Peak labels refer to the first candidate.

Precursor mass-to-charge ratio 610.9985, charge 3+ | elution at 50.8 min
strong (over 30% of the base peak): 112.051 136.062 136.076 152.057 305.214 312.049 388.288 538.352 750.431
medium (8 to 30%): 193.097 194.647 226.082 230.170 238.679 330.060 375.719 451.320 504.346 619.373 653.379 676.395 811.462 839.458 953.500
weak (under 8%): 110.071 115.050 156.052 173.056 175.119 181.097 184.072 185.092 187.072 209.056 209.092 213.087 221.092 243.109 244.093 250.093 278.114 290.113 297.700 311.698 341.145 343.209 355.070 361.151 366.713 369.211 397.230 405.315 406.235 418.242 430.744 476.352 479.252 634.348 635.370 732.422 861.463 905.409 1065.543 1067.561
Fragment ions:
- y1 +K(+304.21), 451.320
- y2 +S, 538.352
- y3 +D, 653.379
- y4 +P, 750.431
- y4^2+, 375.719
- b2 +K(+304.21)A, 504.346
- b3 +D, 619.373
- b4 +G, 676.395
- b5 +Y, 839.458
- b6 +N, 953.500
- y3-H2O, 635.370
- y4-H2O, 732.422
- y4-H2O^2+, 366.713
- y5-NH3, 861.463
- y5-H2O^2+, 430.744
- a1, 405.315
- a2, 476.352
- a5, 811.462
- DG internal, 173.056
- PD-CO internal, 185.092
- AD internal, 187.072
- GY-CO internal, 193.097
- PD internal, 213.087
- GY internal, 221.092
- NQ internal, 243.109
- ADG internal, 244.093
- YN internal, 278.114
- QPD internal, 341.145
- Imm-Y, 136.076
- tag ion, 305.214
Best match: K(+304.21)ADGYNQPDSK(+304.21) 98%
Elemental formula: C67[13C]14H129N17[15N]4O26
Calculated monoisotopic mass: 1829.9769 Da
Error: -1.7 ppm
Bond coverage: 9 of 10
Residues whose order the peaks leave open: K1-A2

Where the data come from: The sample was prepared from Homo sapiens. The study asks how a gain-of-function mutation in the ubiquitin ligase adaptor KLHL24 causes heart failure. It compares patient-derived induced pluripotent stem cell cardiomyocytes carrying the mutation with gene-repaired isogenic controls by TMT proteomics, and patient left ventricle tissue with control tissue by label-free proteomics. Cleavage enzyme: trypsin. The fragmentation method was HCD, and the measurements were made on Orbitrap Exploris 480.